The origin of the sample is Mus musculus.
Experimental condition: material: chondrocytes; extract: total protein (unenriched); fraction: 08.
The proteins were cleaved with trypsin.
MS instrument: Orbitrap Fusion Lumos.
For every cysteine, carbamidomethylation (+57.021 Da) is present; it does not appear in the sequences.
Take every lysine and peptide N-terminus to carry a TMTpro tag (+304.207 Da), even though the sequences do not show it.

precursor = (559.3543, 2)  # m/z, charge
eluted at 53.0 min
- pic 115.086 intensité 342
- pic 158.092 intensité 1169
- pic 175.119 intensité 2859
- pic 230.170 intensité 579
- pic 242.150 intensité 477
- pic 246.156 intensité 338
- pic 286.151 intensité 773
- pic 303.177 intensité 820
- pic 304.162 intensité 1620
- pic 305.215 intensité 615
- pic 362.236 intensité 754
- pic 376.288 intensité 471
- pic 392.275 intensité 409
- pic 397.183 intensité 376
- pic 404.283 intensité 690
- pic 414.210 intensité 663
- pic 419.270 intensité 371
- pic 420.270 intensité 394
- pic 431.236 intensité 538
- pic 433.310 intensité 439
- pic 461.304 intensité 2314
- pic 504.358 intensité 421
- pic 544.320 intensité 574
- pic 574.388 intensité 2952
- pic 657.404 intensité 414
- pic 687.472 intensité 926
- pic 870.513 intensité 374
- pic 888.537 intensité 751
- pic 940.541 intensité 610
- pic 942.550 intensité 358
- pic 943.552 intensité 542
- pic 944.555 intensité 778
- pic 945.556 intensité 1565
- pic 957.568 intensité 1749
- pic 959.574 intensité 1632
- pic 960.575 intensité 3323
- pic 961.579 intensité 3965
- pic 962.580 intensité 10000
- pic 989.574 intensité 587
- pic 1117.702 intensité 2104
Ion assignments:
y1 +R: 175.119
y2 +A: 246.156
y3 +G: 303.177
y4 +Q: 431.236
y5 +I: 544.320
y6 +I: 657.404
b1 +G: 362.236
b2 +V: 461.304
b3 +I: 574.388
b4 +I: 687.472
y1-NH3: 158.092
y3-NH3: 286.151
y4-NH3: 414.210
a2: 433.310
precursor: 1117.702
whole tag: 305.215
Peptide candidates:
1) GVIIQGAR (99%)
Formula: C43[13C]7H89N13[15N]2O13
Precursor error: +0.1 ppm
Bonds covered: 7 of 7
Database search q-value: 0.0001
Source protein: Neuropilin-2 (Nrp2, O35375)